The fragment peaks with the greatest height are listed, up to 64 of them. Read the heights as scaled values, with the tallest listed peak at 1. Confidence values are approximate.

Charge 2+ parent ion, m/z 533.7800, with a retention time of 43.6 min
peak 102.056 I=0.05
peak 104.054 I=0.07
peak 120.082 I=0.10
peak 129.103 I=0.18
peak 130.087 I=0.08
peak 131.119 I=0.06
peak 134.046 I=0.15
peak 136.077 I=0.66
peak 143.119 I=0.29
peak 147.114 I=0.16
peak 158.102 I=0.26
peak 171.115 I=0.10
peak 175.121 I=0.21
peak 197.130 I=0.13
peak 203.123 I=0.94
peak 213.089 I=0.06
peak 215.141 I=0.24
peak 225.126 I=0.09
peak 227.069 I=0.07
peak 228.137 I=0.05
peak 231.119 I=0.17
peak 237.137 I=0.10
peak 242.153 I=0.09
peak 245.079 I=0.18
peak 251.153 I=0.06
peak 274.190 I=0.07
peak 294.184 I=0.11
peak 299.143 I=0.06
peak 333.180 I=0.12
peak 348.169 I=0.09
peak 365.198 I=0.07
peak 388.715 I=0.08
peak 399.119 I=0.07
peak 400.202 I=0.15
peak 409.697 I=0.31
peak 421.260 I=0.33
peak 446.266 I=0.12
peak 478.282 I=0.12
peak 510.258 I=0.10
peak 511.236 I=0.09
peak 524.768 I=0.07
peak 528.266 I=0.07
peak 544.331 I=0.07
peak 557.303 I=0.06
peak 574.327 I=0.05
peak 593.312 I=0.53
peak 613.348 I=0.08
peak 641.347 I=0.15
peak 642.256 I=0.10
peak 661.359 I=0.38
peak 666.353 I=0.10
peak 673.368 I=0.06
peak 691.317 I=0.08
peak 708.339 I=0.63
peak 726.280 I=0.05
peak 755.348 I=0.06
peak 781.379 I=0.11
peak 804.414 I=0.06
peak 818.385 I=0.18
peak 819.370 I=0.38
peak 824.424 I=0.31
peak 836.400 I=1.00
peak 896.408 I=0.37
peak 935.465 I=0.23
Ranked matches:
1. ELYSQLGEK, secure, 99%
PTMs: none
Error: +10.5 ppm
Backbone bonds with an ion: 6 of 8
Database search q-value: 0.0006
Species: Homo sapiens
Measured neutral mass: 1065.545 Da
Stretches of unproven order: E1-L2, G7-E8
Assignments: immonium Y at 136.077 | y6 at 661.359 | y7 at 824.424 | a2 at 215.141 | y1-H2O at 129.103 | y1 at 147.114 | y4 at 446.266 | y3 at 333.180 | b2-H2O at 225.126 | y1-NH3 at 130.087 | y5-NH3 at 557.303 | a1 at 102.056 | y5 at 574.327
Looks chimeric with: MVQDGDFVR [z=2] - y1 at 175.121 | b2 at 231.119 | y2 at 274.190 | y3 at 421.260 | y5 at 593.312 | y6 at 708.339 | y7 at 836.400 | y8 at 935.465

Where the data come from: The sample was prepared from Homo sapiens. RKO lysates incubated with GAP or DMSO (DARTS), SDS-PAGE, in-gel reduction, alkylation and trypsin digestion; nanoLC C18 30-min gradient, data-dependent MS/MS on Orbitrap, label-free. Sample conditions: strain: RKO; material: cell lysate; health: colorectal cancer; treatment: vehicle (DMSO). The digestion used trypsin. Instrument = Orbitrap Fusion Lumos; fragmentation = HCD.